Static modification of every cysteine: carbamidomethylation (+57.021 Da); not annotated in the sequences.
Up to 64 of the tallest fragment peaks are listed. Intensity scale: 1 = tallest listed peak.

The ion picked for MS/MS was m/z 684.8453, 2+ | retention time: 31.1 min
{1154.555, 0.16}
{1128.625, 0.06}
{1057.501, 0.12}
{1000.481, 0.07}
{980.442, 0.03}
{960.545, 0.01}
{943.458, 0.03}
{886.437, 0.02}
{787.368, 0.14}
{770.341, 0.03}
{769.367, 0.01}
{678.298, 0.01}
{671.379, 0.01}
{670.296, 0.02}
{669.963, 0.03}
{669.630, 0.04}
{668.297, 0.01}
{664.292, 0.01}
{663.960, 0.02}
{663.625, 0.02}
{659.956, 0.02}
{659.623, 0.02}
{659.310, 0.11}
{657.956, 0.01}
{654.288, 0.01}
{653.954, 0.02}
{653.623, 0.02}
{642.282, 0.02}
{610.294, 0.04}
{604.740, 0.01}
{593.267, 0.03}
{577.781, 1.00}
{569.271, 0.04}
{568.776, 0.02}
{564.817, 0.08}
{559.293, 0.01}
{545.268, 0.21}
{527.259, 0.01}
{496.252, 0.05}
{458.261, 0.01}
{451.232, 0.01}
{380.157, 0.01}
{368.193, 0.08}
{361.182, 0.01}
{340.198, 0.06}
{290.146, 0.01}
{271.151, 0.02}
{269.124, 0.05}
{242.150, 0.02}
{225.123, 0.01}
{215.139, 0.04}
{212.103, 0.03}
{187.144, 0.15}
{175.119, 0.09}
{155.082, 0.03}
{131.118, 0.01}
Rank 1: TLPGGGVQNPSADR
Confidence: 0.99
Runners-up: n/a
Formula: C56H93N19O21
Mass error: -2.4 ppm
Intensity explained: 78%
Backbone bonds with an ion: 11 of 13
From protein: ADP-ribosylation factor-binding protein GGA2 (GGA2, Q9UJY4)
Residues: 403-416
Interpreted peaks: y12++ = 577.78 | y5+ = 545.27 | y12+ = 1154.56 | a2+ = 187.14 | y7+ = 787.37 | y11+ = 1057.50 | y6+ = 659.31 | y1+ = 175.12 | int. PGGGV = 368.19 | y10+ = 1000.48 | int. PGGG = 269.12 | int. PGGGVQ = 496.25 | y12-NH3++ = 569.27 | b2+ = 215.14 | int. NP = 212.10 | y9+ = 943.46 | int. PG = 155.08 | y7-NH3+ = 770.34 | y8+ = 886.44 | y12-H2O++ = 568.78 | y6-NH3+ = 642.28 | y3+ = 361.18 | y2+ = 290.15 | y5-H2O+ = 527.26

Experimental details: The sample under study is from Homo sapiens. Tandem mass spectra were obtained by HCD.